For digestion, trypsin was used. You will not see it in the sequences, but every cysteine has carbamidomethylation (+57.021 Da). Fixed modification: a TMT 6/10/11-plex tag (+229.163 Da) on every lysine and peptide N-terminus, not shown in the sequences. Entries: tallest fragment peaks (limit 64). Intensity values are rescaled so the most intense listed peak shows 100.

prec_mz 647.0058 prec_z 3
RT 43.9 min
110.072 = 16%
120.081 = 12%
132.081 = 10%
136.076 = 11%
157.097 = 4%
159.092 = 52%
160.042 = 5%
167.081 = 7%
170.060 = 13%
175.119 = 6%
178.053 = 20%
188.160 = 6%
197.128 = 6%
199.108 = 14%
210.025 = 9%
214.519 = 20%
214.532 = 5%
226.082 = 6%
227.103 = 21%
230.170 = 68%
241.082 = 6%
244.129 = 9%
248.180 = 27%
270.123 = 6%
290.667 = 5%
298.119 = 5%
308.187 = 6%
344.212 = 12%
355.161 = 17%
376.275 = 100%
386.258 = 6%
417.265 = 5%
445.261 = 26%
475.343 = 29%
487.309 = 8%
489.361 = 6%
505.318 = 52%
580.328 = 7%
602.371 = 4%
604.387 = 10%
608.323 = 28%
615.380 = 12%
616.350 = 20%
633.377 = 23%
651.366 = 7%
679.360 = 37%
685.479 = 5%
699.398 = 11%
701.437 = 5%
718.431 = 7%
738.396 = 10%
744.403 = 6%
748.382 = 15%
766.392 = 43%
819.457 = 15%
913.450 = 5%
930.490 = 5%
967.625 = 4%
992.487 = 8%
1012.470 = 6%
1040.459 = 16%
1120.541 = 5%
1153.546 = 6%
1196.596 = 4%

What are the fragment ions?
136.076 is Imm-Y, 159.092 is Imm-W, 199.108 is internal-PE-CO, 227.103 is internal-PE, 230.170 is cleaved tag, 308.187 is y3-H2O++, 344.212 is b1, 355.161 is internal-PEQ, 376.275 is y1, 417.265 is a2, 445.261 is b2, 487.309 is y2-H2O, 505.318 is y2, 580.328 is a3, 608.323 is b3, 616.350 is y3-NH3, 633.377 is y3, 651.366 is a4, 679.360 is b4, 738.396 is a5, 748.382 is b5-H2O, 766.392 is b5, 819.457 is y4, 930.490 is y5-NH3, 992.487 is b7, 1120.541 is b8

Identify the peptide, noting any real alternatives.
NTYASPEQWQEK, high

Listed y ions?
y1, y2, y3 and y4.

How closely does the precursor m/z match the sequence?
The computed m/z is 647.0036; the error is therefore +3.4 ppm.

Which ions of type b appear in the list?
b1, b2, b3, b4, b5, b7 and b8.